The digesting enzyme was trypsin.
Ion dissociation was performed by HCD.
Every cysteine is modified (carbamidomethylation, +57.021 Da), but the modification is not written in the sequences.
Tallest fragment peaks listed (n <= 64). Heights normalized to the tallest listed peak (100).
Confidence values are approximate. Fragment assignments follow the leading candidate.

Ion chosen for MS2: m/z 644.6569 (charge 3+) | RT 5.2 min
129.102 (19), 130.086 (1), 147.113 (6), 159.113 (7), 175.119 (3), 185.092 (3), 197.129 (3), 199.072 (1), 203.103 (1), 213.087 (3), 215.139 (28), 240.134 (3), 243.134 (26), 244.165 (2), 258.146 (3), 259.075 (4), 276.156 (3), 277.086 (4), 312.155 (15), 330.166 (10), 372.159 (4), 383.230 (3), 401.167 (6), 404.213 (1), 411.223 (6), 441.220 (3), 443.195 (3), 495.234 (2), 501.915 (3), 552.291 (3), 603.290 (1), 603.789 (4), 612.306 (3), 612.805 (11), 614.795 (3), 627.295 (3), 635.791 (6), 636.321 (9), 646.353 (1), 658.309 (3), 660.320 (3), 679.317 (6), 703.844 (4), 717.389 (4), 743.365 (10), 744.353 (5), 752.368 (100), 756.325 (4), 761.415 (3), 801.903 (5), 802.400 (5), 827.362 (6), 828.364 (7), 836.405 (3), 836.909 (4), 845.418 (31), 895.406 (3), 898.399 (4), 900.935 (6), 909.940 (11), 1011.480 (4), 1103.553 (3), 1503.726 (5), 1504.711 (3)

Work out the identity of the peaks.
[(147.113, "y1 +K"), (276.156, "y2 +E"), (404.213, "y3 +Q"), (646.353, "y5 +NK"), (717.389, "y6 +A"), (552.291, "y9^2 +EKE"), (660.320, "y11^2 +TD"), (703.844, "y12^2 +S"), (1503.726, "y13 +P"), (752.368, "y13^2"), (801.903, "y14^2 +V"), (845.418, "y15^2 +S"), (909.940, "y16^2 +E"), (243.134, "b2 +IE"), (330.166, "b3 +S"), (129.102, "y1-18"), (130.086, "y1-17"), (258.146, "y2-18"), (743.365, "y13-18^2"), (836.405, "y15-18^2"), (836.909, "y15-17^2"), (900.935, "y16-18^2"), (312.155, "b3-18"), (411.223, "b4-18"), (215.139, "a2"), (185.092, "PS internal"), (197.129, "VP internal"), (401.167, "PSTD internal"), (658.309, "PSTDEK internal"), (802.400, "y14^2+i")]

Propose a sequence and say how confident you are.
IESVPSTDEKEANKQEK
Probability: 0.99